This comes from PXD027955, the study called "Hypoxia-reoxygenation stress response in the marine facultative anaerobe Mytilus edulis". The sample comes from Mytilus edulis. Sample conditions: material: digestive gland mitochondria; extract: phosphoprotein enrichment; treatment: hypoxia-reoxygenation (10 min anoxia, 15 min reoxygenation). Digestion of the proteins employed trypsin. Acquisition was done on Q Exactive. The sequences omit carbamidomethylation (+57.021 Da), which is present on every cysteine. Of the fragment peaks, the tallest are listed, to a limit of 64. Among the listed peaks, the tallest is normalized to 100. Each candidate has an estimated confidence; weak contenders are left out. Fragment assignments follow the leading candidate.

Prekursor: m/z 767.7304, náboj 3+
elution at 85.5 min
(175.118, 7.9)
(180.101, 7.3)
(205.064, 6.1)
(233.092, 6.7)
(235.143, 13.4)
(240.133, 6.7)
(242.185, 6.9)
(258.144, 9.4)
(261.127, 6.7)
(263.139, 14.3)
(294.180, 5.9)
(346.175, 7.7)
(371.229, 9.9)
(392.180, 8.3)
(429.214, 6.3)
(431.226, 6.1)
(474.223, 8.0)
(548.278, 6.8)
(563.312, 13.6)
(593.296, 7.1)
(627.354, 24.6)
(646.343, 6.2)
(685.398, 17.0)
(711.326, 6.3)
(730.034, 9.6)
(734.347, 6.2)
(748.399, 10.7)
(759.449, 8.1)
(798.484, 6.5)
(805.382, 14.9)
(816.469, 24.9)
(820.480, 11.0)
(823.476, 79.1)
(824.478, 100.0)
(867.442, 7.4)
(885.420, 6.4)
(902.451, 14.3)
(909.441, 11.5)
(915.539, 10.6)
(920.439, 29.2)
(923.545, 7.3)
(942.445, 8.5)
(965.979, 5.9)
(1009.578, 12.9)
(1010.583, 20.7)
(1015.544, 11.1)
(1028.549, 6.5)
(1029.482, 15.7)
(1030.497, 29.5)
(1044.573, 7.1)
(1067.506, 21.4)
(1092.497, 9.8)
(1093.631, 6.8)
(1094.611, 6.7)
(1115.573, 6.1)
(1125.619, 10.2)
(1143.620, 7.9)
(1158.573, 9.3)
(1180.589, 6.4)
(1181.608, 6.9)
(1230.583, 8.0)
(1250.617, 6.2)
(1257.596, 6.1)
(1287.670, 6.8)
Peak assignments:
646.343: y5
902.451: y7 +QQ
1015.544: y8 +I
1143.620: y9 +K
909.441: y15^2+
965.979: y16^2+ +I
1030.497: y17^2+ +E
730.034: y18^3+ +K
242.185: b2 +IK
371.229: b3 +E
1158.573: b10
258.144: y2-NH3
885.420: y7-NH3
1125.619: y9-H2O
563.312: y9-H2O^2+
Suggested sequence: IKEITDEEAEKIQQEIEQK - good
PTMs: none | Calculated monoisotopic mass: 2300.1747 Da | Protein's organism: Mytilus edulis | Precursor neutral mass: 2300.169 Da